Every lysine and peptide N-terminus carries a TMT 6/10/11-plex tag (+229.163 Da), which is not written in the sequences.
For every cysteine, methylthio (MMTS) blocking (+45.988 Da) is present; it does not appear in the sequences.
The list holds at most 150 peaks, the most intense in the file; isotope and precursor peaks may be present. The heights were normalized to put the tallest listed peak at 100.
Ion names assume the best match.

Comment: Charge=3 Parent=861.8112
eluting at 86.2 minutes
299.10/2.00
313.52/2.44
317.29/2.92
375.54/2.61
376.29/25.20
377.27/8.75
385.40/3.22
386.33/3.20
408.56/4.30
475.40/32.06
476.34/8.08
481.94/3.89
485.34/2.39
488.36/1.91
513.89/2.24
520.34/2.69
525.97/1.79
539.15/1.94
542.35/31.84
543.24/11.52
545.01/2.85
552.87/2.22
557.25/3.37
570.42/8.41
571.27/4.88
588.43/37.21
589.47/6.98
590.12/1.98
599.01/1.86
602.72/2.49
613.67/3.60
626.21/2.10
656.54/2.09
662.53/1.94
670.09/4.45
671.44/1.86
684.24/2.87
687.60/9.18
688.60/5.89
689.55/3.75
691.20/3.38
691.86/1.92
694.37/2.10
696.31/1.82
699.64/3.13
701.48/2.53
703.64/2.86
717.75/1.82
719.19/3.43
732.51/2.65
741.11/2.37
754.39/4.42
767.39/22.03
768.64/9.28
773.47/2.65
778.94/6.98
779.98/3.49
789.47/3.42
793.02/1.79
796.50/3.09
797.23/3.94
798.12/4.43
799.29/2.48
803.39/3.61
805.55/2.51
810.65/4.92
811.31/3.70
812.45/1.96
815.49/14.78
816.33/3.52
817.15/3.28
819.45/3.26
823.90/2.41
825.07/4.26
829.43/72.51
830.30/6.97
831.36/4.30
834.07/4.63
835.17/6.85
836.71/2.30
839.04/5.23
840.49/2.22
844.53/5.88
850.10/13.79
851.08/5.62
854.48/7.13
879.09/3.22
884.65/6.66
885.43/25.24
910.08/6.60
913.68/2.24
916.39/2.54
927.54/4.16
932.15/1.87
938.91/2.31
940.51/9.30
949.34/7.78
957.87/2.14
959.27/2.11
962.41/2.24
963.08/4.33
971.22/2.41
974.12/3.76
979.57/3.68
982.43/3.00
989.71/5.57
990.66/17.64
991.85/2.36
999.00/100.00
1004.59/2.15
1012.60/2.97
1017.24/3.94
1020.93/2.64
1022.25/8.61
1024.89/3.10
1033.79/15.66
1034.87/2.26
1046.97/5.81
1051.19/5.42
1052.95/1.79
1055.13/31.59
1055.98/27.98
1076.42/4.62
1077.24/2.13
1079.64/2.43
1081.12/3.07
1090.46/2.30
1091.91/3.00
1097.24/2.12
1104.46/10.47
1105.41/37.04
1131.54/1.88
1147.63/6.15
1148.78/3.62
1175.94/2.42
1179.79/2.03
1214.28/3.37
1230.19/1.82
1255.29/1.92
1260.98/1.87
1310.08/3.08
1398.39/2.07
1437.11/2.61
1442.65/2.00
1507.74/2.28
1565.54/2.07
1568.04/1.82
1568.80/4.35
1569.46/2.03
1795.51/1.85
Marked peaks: b1+ = 317.29 | y1+ = 376.29 | y1+ isotope = 377.27 | y2+ = 475.40 | y2+ isotope = 476.34 | b3+ = 542.35 | b3+ isotope = 543.24 | y3-H2O+ = 570.42 | y3+ = 588.43 | y3+ isotope = 589.47 | y4+ = 687.60 | b13++ = 754.39 | b6+ = 767.39 | y5+ = 815.49 | y5+ isotope = 816.33 | b7+ = 854.48 | b15++ = 885.43 | b17++ = 999.00 | b18++ = 1055.13 | b9+ = 1079.64 | b19++ = 1104.46 | y8+ = 1147.63 | y8+ isotope = 1148.78 | b13+ = 1507.74
First choice: SPQPGASPQEDIANFQVLVK
How sure: 0.99
PTMs: only the fixed ones | Molecular formula: C110[13C]8H189N27[15N]2O35 | Theoretical neutral mass: 2582.4110 Da | Explained intensity: 42% | Protein match: Solute carrier family 15 member 3 (SLC15A3, Q8IY34) | Protein positions: 296-315 | Measured neutral mass: 2582.412 Da | Residues whose order the peaks leave open: P2-Q3, P4-A6, P8-Q9, E10-I12, N14-F15

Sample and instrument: Taxon: Homo sapiens. The sample was digested using trypsin. MS instrument: Orbitrap Fusion Lumos | fragmentation: CID. Fragments were measured at unit resolution, so match them within 0.5 m/z.